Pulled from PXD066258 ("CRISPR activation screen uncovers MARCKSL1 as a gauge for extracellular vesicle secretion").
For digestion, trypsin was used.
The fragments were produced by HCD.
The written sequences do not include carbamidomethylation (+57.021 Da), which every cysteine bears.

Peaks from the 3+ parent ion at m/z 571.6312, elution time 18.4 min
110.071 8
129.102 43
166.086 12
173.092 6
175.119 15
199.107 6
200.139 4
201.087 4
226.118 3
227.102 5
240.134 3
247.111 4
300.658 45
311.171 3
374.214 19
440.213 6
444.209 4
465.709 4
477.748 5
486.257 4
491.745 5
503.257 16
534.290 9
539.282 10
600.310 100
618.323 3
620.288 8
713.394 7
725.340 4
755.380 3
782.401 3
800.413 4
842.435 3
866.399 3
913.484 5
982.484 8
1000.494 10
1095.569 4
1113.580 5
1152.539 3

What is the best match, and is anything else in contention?
1. EAKEVKDAEIPEGAAR	99%

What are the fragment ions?
  173.092 a_2
  175.119 y_1
  199.107 int(PE-CO)
  200.139 int(AK)
  201.087 b_2
  227.102 int(PE)
  300.658 y_6 2+
  311.171 b_3-H2O
  374.214 y_4
  440.213 b_4-H2O
  444.209 int(KDAE)
  491.745 b_9-H2O 2+
  503.257 y_5
  539.282 b_5-H2O
  600.310 y_6
  713.394 y_7
  782.401 b_7-H2O
  800.413 b_7
  842.435 y_8
  982.484 b_9-H2O
  1000.494 b_9
  1095.569 b_10-H2O
  1113.580 b_10

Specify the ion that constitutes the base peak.
m/z 600.310 is assigned as y_6, that is, the last 6 residues (PEGAAR), charge 1+.

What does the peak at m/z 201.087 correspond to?
m/z 201.087 = b_2; the first 2 residues (EA), charge 1+.

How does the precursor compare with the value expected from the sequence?
Theory gives m/z 571.6320; the error is then -1.3 ppm.

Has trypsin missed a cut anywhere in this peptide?
The enzyme failed to cut after K3 and K6, giving a count of 2.